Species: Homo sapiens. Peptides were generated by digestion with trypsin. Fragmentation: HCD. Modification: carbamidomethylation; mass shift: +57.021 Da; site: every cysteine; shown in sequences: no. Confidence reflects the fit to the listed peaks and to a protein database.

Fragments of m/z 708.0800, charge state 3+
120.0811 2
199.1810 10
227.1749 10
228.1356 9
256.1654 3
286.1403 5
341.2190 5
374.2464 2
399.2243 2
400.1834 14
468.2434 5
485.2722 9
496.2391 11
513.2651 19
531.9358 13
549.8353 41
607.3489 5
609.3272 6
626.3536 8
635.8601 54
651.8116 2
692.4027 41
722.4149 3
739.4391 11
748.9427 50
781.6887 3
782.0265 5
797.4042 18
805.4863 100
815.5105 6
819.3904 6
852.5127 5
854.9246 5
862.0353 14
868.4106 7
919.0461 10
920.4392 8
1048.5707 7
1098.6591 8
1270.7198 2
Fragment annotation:
815.5105,y7
1098.6591,y10
549.8353,y10(2+)
607.3489,y11(2+)
1270.7198,y12
635.8601,y12(2+)
692.4027,y13(2+)
748.9427,y14(2+)
805.4863,y15(2+)
862.0353,y16(2+)
919.0461,y17(2+)
286.1403,b3
400.1834,b4
513.2651,b5
626.3536,b6
739.4391,b7
852.5127,b8
496.2391,b5-NH3
609.3272,b6-NH3
722.4149,b7-NH3
485.2722,a5
199.1810,internal IL-CO
227.1749,internal IL
228.1356,internal IN
341.2190,internal INI
399.2243,internal LIGD
Candidate: GDINILLIGDPSVAKSQLLR [90%]
Formula: C94H164N26O29 | Precursor error: +1.1 ppm | Protein: DNA replication licensing factor MCM3 (MCM3, P25205) | Position in protein: 337-356 | Precursor neutral mass: 2121.218 Da